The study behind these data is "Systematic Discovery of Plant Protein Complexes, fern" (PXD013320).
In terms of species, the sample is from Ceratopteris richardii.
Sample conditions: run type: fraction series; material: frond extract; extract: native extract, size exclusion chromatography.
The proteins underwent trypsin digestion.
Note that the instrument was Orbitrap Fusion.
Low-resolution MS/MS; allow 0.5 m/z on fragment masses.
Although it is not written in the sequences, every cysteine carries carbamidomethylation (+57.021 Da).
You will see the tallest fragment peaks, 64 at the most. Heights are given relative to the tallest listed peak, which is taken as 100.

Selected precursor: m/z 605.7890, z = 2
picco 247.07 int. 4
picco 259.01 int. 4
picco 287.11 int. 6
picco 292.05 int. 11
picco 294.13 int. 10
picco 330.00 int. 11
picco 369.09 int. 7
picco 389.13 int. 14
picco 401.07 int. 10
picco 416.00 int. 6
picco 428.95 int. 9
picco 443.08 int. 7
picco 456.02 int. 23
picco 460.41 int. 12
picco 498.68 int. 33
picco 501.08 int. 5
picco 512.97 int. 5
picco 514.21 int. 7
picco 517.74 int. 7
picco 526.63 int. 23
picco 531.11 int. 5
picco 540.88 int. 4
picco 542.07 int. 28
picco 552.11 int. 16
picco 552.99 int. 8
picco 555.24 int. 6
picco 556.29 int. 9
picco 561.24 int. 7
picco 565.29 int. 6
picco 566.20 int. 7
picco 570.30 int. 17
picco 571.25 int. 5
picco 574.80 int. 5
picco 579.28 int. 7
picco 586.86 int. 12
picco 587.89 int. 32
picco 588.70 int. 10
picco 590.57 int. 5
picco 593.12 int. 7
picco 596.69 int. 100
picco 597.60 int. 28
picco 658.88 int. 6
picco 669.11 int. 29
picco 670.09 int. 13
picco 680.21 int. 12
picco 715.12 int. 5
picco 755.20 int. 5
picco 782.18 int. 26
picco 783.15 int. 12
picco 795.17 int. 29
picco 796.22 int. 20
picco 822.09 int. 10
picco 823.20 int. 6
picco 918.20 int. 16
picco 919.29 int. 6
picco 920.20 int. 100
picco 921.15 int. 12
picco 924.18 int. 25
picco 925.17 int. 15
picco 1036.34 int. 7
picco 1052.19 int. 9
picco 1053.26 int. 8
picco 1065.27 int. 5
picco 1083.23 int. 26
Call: ASGAEDQYTLR (prob. 99%)
Mods: none
Formula: C50H79N15O20
Precursor mass error: +0.7 ppm
Explained intensity: 37%
Protein match: (S)-2-hydroxy-acid oxidase (KP509_30G034800, A0A8T2R368)
Measured neutral mass: 1209.563 Da
Interpreted peaks:
picco 247.07 int. 4 = n/a
picco 259.01 int. 4 = a4
picco 287.11 int. 6 = b4
picco 292.05 int. 11 = n/a
picco 294.13 int. 10 = n/a
picco 330.00 int. 11 = n/a
picco 369.09 int. 7 = n/a
picco 389.13 int. 14 = y3
picco 401.07 int. 10 = n/a
picco 416.00 int. 6 = b5
picco 428.95 int. 9 = n/a
picco 443.08 int. 7 = n/a
picco 456.02 int. 23 = n/a
picco 460.41 int. 12 = n/a
picco 498.68 int. 33 = y8^2+
picco 501.08 int. 5 = n/a
picco 512.97 int. 5 = b6-H2O
picco 514.21 int. 7 = n/a
picco 517.74 int. 7 = n/a
picco 526.63 int. 23 = y9^2+
picco 531.11 int. 5 = b6
picco 540.88 int. 4 = n/a
picco 542.07 int. 28 = n/a
picco 552.11 int. 16 = y4
picco 552.99 int. 8 = y4 M+1
picco 555.24 int. 6 = n/a
picco 556.29 int. 9 = n/a
picco 561.24 int. 7 = n/a
picco 565.29 int. 6 = n/a
picco 566.20 int. 7 = n/a
picco 570.30 int. 17 = y10^2+
picco 571.25 int. 5 = n/a
picco 574.80 int. 5 = n/a
picco 579.28 int. 7 = n/a
picco 586.86 int. 12 = n/a
picco 587.89 int. 32 = n/a
picco 588.70 int. 10 = n/a
picco 590.57 int. 5 = n/a
picco 593.12 int. 7 = n/a
picco 596.69 int. 100 = p-H2O^2+
picco 597.60 int. 28 = n/a
picco 658.88 int. 6 = n/a
picco 669.11 int. 29 = n/a
picco 670.09 int. 13 = n/a
picco 680.21 int. 12 = y5
picco 715.12 int. 5 = n/a
picco 755.20 int. 5 = n/a
picco 782.18 int. 26 = n/a
picco 783.15 int. 12 = n/a
picco 795.17 int. 29 = y6
picco 796.22 int. 20 = n/a
picco 822.09 int. 10 = b8
picco 823.20 int. 6 = b8 M+1
picco 918.20 int. 16 = n/a
picco 919.29 int. 6 = n/a
picco 920.20 int. 100 = n/a
picco 921.15 int. 12 = n/a
picco 924.18 int. 25 = y7
picco 925.17 int. 15 = y7 M+1
picco 1036.34 int. 7 = b10
picco 1052.19 int. 9 = y9
picco 1053.26 int. 8 = n/a
picco 1065.27 int. 5 = n/a
picco 1083.23 int. 26 = n/a